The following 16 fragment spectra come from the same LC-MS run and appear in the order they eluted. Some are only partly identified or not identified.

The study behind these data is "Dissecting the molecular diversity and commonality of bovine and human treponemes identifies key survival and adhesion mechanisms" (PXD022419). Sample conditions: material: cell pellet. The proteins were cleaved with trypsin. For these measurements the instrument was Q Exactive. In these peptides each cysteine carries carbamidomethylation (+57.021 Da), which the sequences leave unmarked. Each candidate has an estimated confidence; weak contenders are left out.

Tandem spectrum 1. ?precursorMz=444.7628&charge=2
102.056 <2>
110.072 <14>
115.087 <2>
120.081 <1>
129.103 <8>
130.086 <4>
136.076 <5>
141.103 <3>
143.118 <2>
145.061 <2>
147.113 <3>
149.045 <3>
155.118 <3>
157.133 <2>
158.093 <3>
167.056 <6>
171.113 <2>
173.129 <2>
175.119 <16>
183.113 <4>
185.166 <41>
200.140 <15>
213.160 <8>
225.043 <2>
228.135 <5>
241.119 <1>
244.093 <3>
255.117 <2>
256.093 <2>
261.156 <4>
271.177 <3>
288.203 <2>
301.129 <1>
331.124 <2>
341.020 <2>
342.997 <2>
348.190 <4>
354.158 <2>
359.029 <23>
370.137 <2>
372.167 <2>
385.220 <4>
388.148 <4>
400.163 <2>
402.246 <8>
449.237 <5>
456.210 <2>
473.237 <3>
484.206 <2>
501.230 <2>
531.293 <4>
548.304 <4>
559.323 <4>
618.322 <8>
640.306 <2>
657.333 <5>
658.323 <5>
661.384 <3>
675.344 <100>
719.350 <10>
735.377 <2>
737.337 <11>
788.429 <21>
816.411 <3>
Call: NLIVTSGGK
Estimated probability: 90%
Share of listed intensity explained: 13%; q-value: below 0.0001
Fragment matches: y1 147.113, y3 261.156, y4 348.190, y5 449.237, y6 548.304, y7 661.384, b2 228.135, y1-H2O 129.103, y1-NH3 130.086, a2 200.140
Probably mixed in: VLGSENIR (2+, m/z 444.25): y1 175.119, b2 213.160, y2 288.203, y3 402.246, y4 531.293, y5 618.322, y6 675.344, y7 788.429

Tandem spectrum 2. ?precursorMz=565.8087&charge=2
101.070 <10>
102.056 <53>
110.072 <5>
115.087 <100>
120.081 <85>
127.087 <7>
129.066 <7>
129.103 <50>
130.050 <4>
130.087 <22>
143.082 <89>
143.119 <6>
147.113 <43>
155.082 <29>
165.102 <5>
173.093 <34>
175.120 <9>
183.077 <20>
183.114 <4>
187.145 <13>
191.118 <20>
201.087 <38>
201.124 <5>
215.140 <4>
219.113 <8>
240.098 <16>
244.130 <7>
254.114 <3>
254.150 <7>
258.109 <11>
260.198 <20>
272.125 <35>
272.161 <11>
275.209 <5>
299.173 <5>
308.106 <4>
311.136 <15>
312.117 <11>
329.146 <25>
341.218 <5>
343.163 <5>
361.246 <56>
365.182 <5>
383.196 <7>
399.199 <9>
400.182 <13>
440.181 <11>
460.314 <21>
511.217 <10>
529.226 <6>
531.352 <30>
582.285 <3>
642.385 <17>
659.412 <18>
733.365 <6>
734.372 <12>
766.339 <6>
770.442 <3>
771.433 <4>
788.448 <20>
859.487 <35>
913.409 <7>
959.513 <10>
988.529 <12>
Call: AAEAEQAVTLK
Estimated probability: 99%
Share of listed intensity explained: 74%; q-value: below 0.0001
Fragment matches: y1 147.113, y2 260.198, y3 361.246, y4 460.314, y5 531.352, y6 659.412, y7 788.448, y8 859.487, y9 988.529, b2 143.082, b3 272.125, b4 343.163, y1-H2O 129.103, y1-NH3 130.087, y6-NH3 642.385, y7-H2O 770.442, y7-NH3 771.433, b3-H2O 254.114, a2 115.087, a3 244.130, int(AE-CO) 173.093, int(AE-H2O) 183.077, int(VT-H2O) 183.114, int(TL-CO) 187.145, int(AE) 201.087, int(VT) 201.124, int(TL) 215.140, int(EQ-H2O) 240.098, int(AVT-H2O) 254.150, int(EQ) 258.109, int(AVT) 272.161, int(QAV) 299.173, int(AEQ-H2O) 311.136, int(AEQ) 329.146, int(AEQA) 400.182, Q immonium 101.070, E immonium 102.056

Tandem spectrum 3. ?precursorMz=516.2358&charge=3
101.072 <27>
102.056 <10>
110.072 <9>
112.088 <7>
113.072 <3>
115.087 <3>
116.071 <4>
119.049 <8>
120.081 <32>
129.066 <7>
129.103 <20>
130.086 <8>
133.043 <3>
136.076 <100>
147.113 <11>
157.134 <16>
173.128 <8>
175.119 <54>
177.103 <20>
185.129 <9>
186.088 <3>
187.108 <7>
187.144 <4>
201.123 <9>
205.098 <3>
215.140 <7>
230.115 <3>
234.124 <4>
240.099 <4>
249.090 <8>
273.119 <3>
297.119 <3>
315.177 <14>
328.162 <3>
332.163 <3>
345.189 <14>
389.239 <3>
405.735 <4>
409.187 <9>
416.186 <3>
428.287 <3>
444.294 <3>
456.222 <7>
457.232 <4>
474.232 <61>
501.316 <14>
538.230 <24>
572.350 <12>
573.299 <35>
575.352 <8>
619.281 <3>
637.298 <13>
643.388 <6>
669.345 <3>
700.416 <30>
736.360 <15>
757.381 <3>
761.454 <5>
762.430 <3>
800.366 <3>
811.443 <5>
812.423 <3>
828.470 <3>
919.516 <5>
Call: ALM[Oxidation]TGEQYVESM[Oxidation]R
Estimated probability: 99%
Share of listed intensity explained: 55%; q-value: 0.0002
Fragment matches: y1 175.119, y3 409.187, y3++ 205.098, y4 538.230, y5 637.298, y6 800.366, b2 185.129, b3 332.163, b6 619.281, y3-CH4SO 345.189, y4-CH4SO 474.232, y5-CH4SO 573.299, y6-CH4SO 736.360, a2 157.134, Q immonium 101.072, E immonium 102.056, R-NH3 immonium 112.088, Y immonium 136.076
Probably mixed in: GFQGAAGGVIR (2+, m/z 516.78): y4 444.294, y5 501.316, y6 572.350, y7 643.388, y8 700.416, y9 828.470

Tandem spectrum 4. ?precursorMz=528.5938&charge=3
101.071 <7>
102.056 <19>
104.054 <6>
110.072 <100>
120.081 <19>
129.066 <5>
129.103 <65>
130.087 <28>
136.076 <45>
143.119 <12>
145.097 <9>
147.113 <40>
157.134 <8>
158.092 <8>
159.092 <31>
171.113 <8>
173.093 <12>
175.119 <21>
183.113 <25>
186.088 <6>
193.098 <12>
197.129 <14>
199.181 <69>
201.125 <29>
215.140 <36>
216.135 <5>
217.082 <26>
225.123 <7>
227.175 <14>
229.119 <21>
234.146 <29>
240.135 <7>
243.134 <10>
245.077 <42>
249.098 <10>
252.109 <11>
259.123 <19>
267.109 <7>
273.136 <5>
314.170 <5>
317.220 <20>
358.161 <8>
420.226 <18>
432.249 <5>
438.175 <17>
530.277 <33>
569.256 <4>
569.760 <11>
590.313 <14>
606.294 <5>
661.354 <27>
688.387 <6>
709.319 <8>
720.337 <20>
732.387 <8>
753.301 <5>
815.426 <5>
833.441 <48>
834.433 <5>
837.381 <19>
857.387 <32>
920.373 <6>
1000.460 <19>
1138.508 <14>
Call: IGYIHYQQENYR
Estimated probability: 99%
Share of listed intensity explained: 23%; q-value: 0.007
Fragment matches: y1 175.119, y5 709.319, y6 837.381, y7 1000.460, y8++ 569.256, b2 171.113, y1-NH3 158.092, a2 143.119, Q immonium 101.071, E immonium 102.056, H immonium 110.072, Y immonium 136.076

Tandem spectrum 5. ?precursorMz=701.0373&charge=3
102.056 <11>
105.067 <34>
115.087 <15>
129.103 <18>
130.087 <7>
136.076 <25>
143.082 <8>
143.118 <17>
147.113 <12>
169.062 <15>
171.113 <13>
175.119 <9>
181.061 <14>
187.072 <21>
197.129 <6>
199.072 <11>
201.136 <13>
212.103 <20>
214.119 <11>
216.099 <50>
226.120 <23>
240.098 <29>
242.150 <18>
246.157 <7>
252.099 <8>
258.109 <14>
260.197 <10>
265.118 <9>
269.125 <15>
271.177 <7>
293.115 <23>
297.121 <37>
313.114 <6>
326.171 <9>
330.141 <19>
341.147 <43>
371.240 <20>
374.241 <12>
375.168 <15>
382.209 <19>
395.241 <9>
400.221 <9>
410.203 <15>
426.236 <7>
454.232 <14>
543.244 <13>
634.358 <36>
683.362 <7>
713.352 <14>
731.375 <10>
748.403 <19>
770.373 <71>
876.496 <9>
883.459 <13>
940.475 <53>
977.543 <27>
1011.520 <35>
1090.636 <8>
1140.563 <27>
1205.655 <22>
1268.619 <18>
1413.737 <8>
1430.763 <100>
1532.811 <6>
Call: EGAGLAATPQDITKNPYNLK
Estimated probability: 99%
Share of listed intensity explained: 45%; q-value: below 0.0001
Fragment matches: y1 147.113, y2 260.197, y3 374.241, y5 634.358, y6 748.403, y7 876.496, y8 977.543, y9 1090.636, y10 1205.655, y12 1430.763, b2 187.072, b3 258.109, y1-H2O 129.103, y1-NH3 130.087, y6-NH3 731.375, y12-NH3 1413.737, b2-H2O 169.062, b3-H2O 240.098, b4-H2O 297.121, b5-H2O 410.203, a1 102.056, int(AGL) 242.150, int(PQD) 341.147, int(NPY) 375.168, int(PQDI) 454.232, Y immonium 136.076

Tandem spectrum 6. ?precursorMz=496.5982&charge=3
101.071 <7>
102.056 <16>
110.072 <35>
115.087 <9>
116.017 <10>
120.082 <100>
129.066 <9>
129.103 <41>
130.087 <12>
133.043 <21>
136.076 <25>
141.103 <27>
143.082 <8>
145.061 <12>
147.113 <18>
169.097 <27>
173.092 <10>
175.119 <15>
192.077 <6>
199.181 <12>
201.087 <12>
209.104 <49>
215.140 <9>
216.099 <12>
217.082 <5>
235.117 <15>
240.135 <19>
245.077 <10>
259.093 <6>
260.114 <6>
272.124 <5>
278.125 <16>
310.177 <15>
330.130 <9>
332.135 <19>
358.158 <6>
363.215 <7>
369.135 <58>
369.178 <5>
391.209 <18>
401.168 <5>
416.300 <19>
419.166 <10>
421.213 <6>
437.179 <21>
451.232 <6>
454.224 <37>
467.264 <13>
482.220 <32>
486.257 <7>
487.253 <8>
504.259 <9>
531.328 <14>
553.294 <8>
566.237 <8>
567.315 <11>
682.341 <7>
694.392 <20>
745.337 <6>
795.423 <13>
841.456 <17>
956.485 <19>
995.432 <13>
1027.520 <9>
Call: IIDELETAVYGHK
Estimated probability: 60%
Fragment matches: y1 147.113, y4 504.259, y1-H2O 129.103, y1-NH3 130.087, a2 199.181, E immonium 102.056, H immonium 110.072, Y immonium 136.076
Probably mixed in: HPDSFCSGAADFYDKLR (4+, m/z 497.23): y1 175.119, b2 235.117, y3 416.300, b4 437.179, y4 531.328, y5 694.392, y6 841.456, y7 956.485, y8 1027.520

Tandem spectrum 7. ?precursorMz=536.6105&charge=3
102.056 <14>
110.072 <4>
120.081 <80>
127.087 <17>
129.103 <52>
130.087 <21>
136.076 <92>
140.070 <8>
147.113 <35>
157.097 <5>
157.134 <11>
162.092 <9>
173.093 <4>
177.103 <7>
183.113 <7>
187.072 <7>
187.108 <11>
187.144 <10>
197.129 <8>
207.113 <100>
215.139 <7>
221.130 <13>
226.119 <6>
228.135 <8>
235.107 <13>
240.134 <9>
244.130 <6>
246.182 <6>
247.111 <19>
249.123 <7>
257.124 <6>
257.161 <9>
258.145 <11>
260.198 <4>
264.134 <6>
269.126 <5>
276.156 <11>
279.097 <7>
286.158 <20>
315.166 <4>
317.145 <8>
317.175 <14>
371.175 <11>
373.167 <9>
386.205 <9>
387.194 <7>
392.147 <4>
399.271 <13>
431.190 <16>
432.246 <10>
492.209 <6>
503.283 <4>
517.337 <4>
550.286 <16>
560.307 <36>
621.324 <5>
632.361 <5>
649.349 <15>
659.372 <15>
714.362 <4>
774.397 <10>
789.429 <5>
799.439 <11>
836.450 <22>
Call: VWVSGAAYDVGAGVEK
Estimated probability: 99%
Share of listed intensity explained: 38%; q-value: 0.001
Fragment matches: y1 147.113, y2 276.156, y4 432.246, y5 503.283, y6 560.307, y7 659.372, y8 774.397, b2 286.158, y1-H2O 129.103, y1-NH3 130.087, y2-H2O 258.145, int(VSG-H2O) 226.119, int(VGA) 228.135, int(VSG) 244.130, int(VSGA) 315.166, E immonium 102.056, Y immonium 136.076

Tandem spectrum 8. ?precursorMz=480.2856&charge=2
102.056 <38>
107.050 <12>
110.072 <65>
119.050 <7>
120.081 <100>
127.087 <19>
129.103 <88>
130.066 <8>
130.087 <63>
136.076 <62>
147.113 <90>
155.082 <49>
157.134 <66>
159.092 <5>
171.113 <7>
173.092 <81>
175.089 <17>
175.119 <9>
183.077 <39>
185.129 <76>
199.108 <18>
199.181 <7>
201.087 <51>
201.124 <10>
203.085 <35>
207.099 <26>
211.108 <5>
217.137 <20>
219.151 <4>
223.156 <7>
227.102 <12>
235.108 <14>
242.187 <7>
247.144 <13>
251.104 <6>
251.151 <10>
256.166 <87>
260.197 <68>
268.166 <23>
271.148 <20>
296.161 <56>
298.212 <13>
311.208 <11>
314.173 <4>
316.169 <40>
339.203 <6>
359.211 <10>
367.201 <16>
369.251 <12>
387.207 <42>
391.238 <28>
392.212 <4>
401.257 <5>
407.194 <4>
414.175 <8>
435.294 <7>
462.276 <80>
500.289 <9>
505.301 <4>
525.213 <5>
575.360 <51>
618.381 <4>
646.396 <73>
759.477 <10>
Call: EALAIAMIK
Estimated probability: 99%
Share of listed intensity explained: 67%; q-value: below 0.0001
Fragment matches: y1 147.113, y2 260.197, y3 391.238, y4 462.276, y5 575.360, y6 646.396, y7 759.477, b2 201.087, b3 314.173, y1-H2O 129.103, y1-NH3 130.087, y2-H2O 242.187, b2-H2O 183.077, b3-H2O 296.161, b4-H2O 367.201, a1 102.056, a2 173.092, int(AL-CO) 157.134, int(AM-CO) 175.089, int(AL) 185.129, int(AM) 203.085, int(ALA) 256.166, int(LAI) 298.212, int(IAM) 316.169, int(ALAI) 369.251, int(AIAM) 387.207
Probably mixed in: KYDYSPEFEHLLSSAK (4+, m/z 479.24): y4 392.212, b3 407.194, y5 505.301, y6 618.381

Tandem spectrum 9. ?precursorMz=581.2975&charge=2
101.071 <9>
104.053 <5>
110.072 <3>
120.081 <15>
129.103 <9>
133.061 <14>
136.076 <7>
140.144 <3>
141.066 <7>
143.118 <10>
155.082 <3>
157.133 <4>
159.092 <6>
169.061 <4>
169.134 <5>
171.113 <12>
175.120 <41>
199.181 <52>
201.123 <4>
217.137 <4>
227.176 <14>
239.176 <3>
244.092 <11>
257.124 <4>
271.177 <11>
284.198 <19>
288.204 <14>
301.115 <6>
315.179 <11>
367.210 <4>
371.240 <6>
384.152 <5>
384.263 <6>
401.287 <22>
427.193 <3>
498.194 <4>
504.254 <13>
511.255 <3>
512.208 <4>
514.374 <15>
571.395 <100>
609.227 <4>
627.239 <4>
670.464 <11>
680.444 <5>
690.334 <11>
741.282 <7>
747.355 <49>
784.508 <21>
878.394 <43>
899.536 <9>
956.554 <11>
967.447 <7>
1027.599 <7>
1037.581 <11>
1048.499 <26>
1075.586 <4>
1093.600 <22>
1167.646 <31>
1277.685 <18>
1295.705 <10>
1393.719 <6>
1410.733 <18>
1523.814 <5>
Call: IGIMGWSQGGR
Estimated probability: 99%
Share of listed intensity explained: 29%; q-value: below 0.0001
Fragment matches: y1 175.120, y5 504.254, y6 690.334, y7 747.355, y8 878.394, y10 1048.499, b2 171.113, b3 284.198, a2 143.118, Q immonium 101.071, M immonium 104.053, W immonium 159.092

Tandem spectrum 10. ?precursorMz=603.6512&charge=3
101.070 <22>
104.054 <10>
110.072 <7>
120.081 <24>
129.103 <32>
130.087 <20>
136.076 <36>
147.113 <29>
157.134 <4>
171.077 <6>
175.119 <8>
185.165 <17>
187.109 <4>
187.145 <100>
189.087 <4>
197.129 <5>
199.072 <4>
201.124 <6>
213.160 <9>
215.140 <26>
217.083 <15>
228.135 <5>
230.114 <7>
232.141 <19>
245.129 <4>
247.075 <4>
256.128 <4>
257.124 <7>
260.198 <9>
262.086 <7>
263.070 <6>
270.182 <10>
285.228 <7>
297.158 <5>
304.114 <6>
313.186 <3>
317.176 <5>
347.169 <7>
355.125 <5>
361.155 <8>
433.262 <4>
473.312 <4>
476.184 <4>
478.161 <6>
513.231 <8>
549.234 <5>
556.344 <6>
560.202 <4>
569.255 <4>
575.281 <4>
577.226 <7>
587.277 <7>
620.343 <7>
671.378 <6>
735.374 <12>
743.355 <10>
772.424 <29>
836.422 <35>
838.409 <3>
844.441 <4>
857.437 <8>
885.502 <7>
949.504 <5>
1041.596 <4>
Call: TLTDSSVGVITDM[Oxidation]NVIK
Estimated probability: 99%
Share of listed intensity explained: 55%; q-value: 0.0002
Fragment matches: y1 147.113, y2 260.198, y4 473.312, y5 620.343, y6 735.374, y7 836.422, y8 949.504, b2 215.140, y1-H2O 129.103, y1-NH3 130.087, y5-CH4SO 556.344, y6-CH4SO 671.378, y7-CH4SO 772.424, y8-CH4SO 885.502, y10-CH4SO 1041.596, b2-H2O 197.129, b8-H2O 743.355, a2 187.145, int(GVI) 270.182, int(TDS) 304.114, int(M[Oxidation]NV) 361.155, int(DM[Oxidation]NV) 476.184, int(TDM[Oxidation]N) 478.161, M immonium 104.054

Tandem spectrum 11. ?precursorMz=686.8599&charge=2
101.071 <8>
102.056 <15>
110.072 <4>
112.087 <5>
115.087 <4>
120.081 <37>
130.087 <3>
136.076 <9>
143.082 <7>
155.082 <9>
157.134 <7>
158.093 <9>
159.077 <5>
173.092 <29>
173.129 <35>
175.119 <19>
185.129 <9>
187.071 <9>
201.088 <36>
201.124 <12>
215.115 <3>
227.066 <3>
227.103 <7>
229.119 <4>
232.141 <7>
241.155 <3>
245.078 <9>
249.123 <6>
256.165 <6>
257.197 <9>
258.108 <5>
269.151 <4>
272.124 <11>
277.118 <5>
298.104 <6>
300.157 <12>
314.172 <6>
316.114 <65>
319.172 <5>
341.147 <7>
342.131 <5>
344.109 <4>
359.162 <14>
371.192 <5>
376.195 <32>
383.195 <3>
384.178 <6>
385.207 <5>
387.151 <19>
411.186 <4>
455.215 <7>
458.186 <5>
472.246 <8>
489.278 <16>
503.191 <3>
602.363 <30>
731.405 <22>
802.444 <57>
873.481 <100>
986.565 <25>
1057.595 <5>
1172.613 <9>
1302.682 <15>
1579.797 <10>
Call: AEDALAAELLGSGR
Estimated probability: 99%
Share of listed intensity explained: 70%; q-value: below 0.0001
Fragment matches: y1 175.119, y2 232.141, y3 319.172, y4 376.195, y5 489.278, y6 602.363, y7 731.405, y8 802.444, y9 873.481, y10 986.565, y11 1057.595, b2 201.088, b3 316.114, b4 387.151, y1-NH3 158.093, y2-NH3 215.115, b3-H2O 298.104, a2 173.092, int(AA-CO) 115.087, int(AA) 143.082, int(AL-CO) 157.134, int(DA-CO) 159.077, int(AL) 185.129, int(DA) 187.071, int(ED-H2O) 227.066, int(ED) 245.078, int(ALA) 256.165, int(AAE) 272.124, int(DAL) 300.157, int(AEL) 314.172, int(DALA) 371.192, int(LAAE) 385.207, E immonium 102.056, R-NH3 immonium 112.087

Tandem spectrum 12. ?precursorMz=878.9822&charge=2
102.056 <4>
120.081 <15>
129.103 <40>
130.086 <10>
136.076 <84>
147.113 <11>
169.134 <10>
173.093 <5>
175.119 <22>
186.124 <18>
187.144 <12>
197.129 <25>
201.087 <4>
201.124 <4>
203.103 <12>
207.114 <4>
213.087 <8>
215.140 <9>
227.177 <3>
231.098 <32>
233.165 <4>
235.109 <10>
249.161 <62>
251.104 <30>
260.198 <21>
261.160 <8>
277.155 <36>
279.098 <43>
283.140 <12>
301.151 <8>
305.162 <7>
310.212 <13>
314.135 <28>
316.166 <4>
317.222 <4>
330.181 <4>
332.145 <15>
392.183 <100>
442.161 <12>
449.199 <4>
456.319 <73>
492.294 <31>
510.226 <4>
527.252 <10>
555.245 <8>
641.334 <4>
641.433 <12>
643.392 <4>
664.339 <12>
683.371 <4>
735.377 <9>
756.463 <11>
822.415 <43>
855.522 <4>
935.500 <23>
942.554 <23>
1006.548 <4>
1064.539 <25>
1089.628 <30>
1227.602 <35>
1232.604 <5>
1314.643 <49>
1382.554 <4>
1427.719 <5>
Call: LYDYLFSVDGKPVLK
Estimated probability: 99%
Share of listed intensity explained: 59%; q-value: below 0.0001
Fragment matches: y1 147.113, y2 260.198, y4 456.319, y6 641.433, y7 756.463, y10 1089.628, b2 277.155, b3 392.183, b4 555.245, y1-H2O 129.103, y1-NH3 130.086, a2 249.161, a4 527.252, int(PV-CO) 169.134, int(GK) 186.124, int(PV) 197.129, int(FS-CO) 207.114, int(LF-CO) 233.165, int(FS) 235.109, int(YD-CO) 251.104, int(LF) 261.160, int(YD) 279.098, int(DGK) 301.151, int(PVL) 310.212, int(YDY) 442.161, F immonium 120.081, Y immonium 136.076
Probably mixed in: TETLSYEISAGDAVFR (2+, m/z 879.93): y1 175.119, b2 231.098, b3 332.145, y4 492.294, y6 664.339, y7 735.377, y8 822.415, y9 935.500, y10 1064.539, y11 1227.602, y12 1314.643, y13 1427.719

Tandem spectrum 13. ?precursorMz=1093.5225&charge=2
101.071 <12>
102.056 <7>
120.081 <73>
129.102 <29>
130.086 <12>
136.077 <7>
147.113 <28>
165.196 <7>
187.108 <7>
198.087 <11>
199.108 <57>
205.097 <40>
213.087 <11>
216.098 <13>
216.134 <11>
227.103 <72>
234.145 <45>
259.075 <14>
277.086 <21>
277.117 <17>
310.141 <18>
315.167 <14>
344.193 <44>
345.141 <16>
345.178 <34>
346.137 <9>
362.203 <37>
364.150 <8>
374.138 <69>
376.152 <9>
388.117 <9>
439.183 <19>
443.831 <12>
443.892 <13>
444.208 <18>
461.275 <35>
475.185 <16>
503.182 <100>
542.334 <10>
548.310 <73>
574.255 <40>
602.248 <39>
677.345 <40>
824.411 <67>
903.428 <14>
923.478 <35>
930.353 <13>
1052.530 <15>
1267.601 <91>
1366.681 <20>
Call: FGIPEM[Oxidation]EVTNEVFESVQSK
Estimated probability: 99%
Share of listed intensity explained: 87%; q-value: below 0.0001
Fragment matches: y1 147.113, y2 234.145, y3 362.203, y4 461.275, y5 548.310, y6 677.345, y7 824.411, y8 923.478, y9 1052.530, y11 1267.601, y12 1366.681, b2 205.097, y1-H2O 129.102, y1-NH3 130.086, y2-H2O 216.134, y3-H2O 344.193, y3-NH3 345.178, int(SV) 187.108, int(TN-H2O) 198.087, int(PE-CO) 199.108, int(TN) 216.098, int(PE) 227.103, int(EM[Oxidation]-H2O) 259.075, int(EM[Oxidation]) 277.086, int(FE) 277.117, int(VTN) 315.167, int(TNE) 345.141, int(FES-H2O) 346.137, int(FES) 364.150, int(PEM[Oxidation]) 374.138, int(M[Oxidation]EV) 376.152, int(EVTN) 444.208, int(PEM[Oxidation]E) 503.182, int(PEM[Oxidation]EV) 602.248, Q immonium 101.071, E immonium 102.056, F immonium 120.081

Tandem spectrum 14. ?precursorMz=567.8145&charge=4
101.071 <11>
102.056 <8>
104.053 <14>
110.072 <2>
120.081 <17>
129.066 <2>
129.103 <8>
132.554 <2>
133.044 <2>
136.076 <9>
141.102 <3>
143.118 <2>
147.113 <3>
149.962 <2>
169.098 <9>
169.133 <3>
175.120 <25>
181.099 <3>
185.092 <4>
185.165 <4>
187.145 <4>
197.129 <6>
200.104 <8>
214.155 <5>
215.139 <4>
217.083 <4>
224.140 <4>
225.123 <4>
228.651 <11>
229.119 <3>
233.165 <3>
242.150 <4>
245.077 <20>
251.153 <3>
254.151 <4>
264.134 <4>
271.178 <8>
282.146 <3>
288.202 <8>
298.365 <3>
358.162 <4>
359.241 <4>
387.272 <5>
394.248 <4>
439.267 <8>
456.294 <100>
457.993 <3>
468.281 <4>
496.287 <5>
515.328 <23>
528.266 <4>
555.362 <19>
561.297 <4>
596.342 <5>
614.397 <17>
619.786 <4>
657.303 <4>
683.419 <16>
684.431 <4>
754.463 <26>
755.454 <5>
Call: QLGLTTPTTLDEMIAQVPAIR
Estimated probability: 90%
Share of listed intensity explained: 69%; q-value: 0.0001
Fragment matches: y1 175.120, y2 288.202, y3 359.241, y4 456.294, y4++ 228.651, y5 555.362, y6 683.419, y7 754.463, b2 242.150, y4-NH3 439.267, b2-H2O 224.140, b2-NH3 225.123, b3-NH3 282.146, b4-H2O 394.248, b6-H2O 596.342, a1 101.071, a2 214.155, a3 271.178, int(PA-CO) 141.102, int(PA) 169.098, int(VP-CO) 169.133, int(LT-CO) 187.145, int(VP) 197.129, int(AQ) 200.104, int(LT) 215.139, int(DE-CO) 217.083, int(LD) 229.119, int(DE) 245.077, int(LDE) 358.162, int(PTTLD) 528.266, E immonium 102.056, M immonium 104.053

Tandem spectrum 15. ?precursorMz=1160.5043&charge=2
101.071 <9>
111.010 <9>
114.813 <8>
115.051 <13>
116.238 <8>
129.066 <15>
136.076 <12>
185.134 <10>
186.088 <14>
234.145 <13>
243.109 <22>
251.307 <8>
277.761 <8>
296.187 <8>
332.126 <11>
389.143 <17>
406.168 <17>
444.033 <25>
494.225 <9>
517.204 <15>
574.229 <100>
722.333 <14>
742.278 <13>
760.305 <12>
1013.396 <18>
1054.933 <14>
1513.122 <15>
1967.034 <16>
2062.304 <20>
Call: [Gln->pyro-Glu]-QYGGQGADVLTYAMCVEEMSK
Estimated probability: 90%
Share of listed intensity explained: 66%; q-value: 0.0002
Fragment matches: y2 234.145, y4 494.225, y6 722.333, y8 1013.396, b3 332.126, b4 389.143, b5 517.204, b6 574.229, b8-H2O 742.278, int(GG) 115.051, int(GA) 129.066, int(GQ) 186.088, int(GGQ) 243.109, int(YGGQ) 406.168, Q immonium 101.071, Y immonium 136.076

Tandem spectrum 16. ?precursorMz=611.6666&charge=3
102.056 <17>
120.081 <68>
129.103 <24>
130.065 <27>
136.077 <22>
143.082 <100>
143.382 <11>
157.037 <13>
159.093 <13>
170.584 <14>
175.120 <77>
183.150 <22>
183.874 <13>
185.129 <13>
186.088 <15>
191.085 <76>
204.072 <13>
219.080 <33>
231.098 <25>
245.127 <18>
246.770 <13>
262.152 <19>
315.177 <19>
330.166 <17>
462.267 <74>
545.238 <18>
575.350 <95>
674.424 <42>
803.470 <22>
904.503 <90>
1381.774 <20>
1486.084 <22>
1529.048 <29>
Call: SMVGDAGVLVTEVITVSR
Estimated probability: 90%
Share of listed intensity explained: 55%; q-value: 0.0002
Fragment matches: y1 175.120, y2 262.152, y4 462.267, y5 575.350, y6 674.424, y7 803.470, y8 904.503, b2 219.080, y2-NH3 245.127, a2 191.085, int(TE) 231.098, int(VTE) 330.166, E immonium 102.056